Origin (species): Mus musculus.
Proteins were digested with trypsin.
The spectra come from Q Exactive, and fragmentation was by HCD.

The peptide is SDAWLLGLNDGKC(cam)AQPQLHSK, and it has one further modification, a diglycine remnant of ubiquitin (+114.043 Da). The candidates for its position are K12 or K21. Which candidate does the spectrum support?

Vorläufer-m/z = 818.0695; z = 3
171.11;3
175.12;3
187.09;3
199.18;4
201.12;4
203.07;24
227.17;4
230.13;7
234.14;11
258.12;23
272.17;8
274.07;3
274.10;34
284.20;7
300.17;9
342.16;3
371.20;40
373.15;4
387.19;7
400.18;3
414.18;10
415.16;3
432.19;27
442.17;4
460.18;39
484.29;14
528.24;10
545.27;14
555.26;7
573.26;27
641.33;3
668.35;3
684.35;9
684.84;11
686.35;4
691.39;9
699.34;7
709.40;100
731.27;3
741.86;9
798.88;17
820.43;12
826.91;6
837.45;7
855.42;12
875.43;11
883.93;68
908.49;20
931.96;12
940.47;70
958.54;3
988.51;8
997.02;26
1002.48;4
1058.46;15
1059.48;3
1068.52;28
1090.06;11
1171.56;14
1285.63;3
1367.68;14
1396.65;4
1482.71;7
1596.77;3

SDAWLLGLNDGK(gg)C(cam)AQPQLHSK, with K12 as the site. It is K12, and not K21, that fits y3+ at 371.20, y6+ at 709.40 and y9+ at 1068.52.

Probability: 0.99
Peak annotations: 171.11 -> internal LG, 199.18 -> internal LL-CO, 203.07 -> b2+, 227.17 -> internal LL, 230.13 -> internal AW-CO, 234.14 -> y2+, 258.12 -> internal AW, 272.17 -> internal WL-CO, 274.10 -> b3+, 284.20 -> internal LLG, 300.17 -> internal WL, 371.20 -> y3+, 373.15 -> internal DAW, 400.18 -> internal GLND, 432.19 -> a4+, 442.17 -> b4-H2O+, 460.18 -> b4+, 484.29 -> y4+, 545.27 -> a5+, 555.26 -> b5-H2O+, 573.26 -> b5+, 668.35 -> b6-H2O+, 684.35 -> y11++, 684.84 -> y11++ iso1, 686.35 -> b6+, 691.39 -> y6-H2O+, 709.40 -> y6+, 741.86 -> y12++, 798.88 -> y13++, 820.43 -> y7-NH3+, 837.45 -> y7+, 855.42 -> y14++, 875.43 -> y15-NH3++, 883.93 -> y15++, 908.49 -> y8+, 931.96 -> y16-NH3++, 940.47 -> y16++, 988.51 -> y17-NH3++, 997.02 -> y17++, 1068.52 -> y9+, 1090.06 -> y18++, 1367.68 -> y11+, 1482.71 -> y12+